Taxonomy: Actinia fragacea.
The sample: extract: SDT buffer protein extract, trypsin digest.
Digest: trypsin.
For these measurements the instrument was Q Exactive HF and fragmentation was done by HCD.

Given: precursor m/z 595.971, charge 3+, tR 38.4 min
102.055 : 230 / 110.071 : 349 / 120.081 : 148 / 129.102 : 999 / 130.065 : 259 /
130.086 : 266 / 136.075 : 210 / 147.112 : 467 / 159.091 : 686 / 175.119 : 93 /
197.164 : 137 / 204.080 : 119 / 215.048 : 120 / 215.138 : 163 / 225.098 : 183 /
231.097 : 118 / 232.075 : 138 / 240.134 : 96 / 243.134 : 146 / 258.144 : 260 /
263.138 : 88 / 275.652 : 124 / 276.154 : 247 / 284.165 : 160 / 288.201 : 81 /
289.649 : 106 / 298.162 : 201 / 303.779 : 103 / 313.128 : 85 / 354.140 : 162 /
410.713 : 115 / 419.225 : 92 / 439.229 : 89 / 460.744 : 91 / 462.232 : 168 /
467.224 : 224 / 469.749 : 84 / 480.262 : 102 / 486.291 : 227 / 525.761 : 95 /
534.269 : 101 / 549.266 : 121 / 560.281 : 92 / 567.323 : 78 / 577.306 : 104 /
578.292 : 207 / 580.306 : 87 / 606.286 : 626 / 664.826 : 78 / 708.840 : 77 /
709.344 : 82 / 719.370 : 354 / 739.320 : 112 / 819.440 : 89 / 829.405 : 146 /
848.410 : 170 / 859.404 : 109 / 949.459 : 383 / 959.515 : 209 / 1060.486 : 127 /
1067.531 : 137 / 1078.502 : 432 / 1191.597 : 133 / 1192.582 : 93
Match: KLESHIETEIGSWEK
Certainty: 99%
Mods: none; Molecular formula: C79H124N20O27; Theoretical neutral mass: 1784.8945 Da; Explained intensity: 71%; Source protein: Ribosome-binding protein 1-like (LOC116301044, A0A6P8IH09); Protein positions: 827-841; Observed mass: 1784.891 Da; Residues whose order the peaks leave open: L2-S4
Peak annotations: 147.112 y1; 276.154 y2; 462.232 y3; 549.266 y4; 606.286 y5; 719.370 y6; 848.410 y7; 949.459 y8; 1078.502 y9; 664.826 y11^2; 829.405 y14^2; 298.162 b5^2; 419.225 b7^2; 469.749 b8^2; 1067.531 b9; 534.269 b9^2; 129.102 y1-18; 130.086 y1-17; 258.144 y2-18; 1060.486 y9-18; 577.306 b5-18; 578.292 b5-17; 289.649 b5-17^2; 819.440 b7-18; 410.713 b7-17^2; 460.744 b8-18^2; 525.761 b9-17^2; 215.138 int. LE-28; 225.098 int. SH; 231.097 int. ET; 243.134 int. LE; 354.140 int. ESH; 467.224 int. LESH; 102.055 immonium E; 110.071 immonium H; 159.091 immonium W